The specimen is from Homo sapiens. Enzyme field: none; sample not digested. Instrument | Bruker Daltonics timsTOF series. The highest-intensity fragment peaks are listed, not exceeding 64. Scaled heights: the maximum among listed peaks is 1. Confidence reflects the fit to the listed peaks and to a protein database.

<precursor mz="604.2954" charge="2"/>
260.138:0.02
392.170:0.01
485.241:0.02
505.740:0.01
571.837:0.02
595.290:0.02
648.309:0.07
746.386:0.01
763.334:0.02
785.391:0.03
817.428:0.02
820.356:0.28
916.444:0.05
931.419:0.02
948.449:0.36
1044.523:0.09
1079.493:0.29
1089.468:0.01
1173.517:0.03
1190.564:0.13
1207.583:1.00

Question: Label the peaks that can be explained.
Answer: 648.309: y4 | 763.334: y5 | 820.356: y6 | 948.449: y7 | 1079.493: y8 | 260.138: b2 | 931.419: y7-NH3 | 595.290: precursor-H2O^2 | 1207.583: precursor

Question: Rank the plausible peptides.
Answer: KMKGDYFRY, probability 0.99

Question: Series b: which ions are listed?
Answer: b2.

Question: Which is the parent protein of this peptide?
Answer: 14-3-3 protein beta/alpha (YWHAB, P31946), residues 122 to 130 (not unique: other genes encoding it, 1).

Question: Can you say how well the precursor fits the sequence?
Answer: The error is -7.7 ppm, given a calculated m/z of 604.3001.